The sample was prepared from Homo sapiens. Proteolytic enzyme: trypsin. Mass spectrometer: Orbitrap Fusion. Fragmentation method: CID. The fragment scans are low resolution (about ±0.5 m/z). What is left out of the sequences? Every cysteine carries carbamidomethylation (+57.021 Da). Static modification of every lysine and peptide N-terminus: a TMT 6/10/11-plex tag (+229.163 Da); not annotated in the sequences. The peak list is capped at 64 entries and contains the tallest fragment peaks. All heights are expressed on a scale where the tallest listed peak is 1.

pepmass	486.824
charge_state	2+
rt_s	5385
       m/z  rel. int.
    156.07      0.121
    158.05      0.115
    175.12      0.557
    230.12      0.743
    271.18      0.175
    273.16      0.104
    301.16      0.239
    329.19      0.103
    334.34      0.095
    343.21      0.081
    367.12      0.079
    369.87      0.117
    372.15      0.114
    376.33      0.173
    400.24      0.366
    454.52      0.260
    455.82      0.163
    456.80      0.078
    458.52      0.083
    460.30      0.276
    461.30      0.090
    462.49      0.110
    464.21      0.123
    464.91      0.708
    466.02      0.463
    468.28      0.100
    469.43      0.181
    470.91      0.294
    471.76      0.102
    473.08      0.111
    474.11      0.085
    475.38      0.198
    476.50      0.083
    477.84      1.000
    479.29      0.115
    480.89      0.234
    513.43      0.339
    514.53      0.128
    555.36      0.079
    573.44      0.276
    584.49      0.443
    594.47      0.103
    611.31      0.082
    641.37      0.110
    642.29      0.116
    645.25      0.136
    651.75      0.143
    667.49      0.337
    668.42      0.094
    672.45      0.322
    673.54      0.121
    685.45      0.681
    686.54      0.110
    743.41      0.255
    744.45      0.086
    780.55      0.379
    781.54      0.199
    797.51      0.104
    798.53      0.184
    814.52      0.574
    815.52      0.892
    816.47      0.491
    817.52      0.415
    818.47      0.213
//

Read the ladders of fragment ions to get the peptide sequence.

The precursor at m/z 486.824 with charge 2+ has a neutral mass of 971.633 Da.

Take water plus a proton (19.018) as the start and read the y series from the C-terminus:
y1 175.12: +156.10 = R
y? 460.30: +285.18 = possibly E + R, or V + W
y? 573.44: +113.14 = L/I
y? 672.45: +99.01 = V
Mass difference, last y ion to MH+: 300.19 = A with the terminal +229.16

From a start of one proton (1.007), the b ions read from the N-terminal end:
b1 301.16: +300.15 = A with the terminal +229.16
b2 400.24: +99.08 = V
b3 513.43: +113.19 = L/I
b4 584.49: +71.06 = A
b5 685.45: +100.96 = T
b6 798.53: +113.08 = L/I
MH+ less water exceeds the last b ion by 156.10, corresponding to R

The matching peptide is AVIATLR; 971.633 Da is its calculated mass. Note that the steps do not separate L from I.

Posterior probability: 0.99
Fragment ions: 158.05 is y1-NH3, 175.12 is y1, 271.18 is y2-NH3, 273.16 is a1, 301.16 is b1, 400.24 is b2, 460.30 is y4, 461.30 is y4 iso1, 477.84 is precursor-H2O^2, 513.43 is b3, 514.53 is b3 iso1, 555.36 is y5-H2O, 573.44 is y5, 584.49 is b4, 672.45 is y6, 673.54 is y6 iso1, 685.45 is b5, 686.54 is b5 iso1, 780.55 is b6-H2O, 781.54 is b6-H2O iso1, 798.53 is b6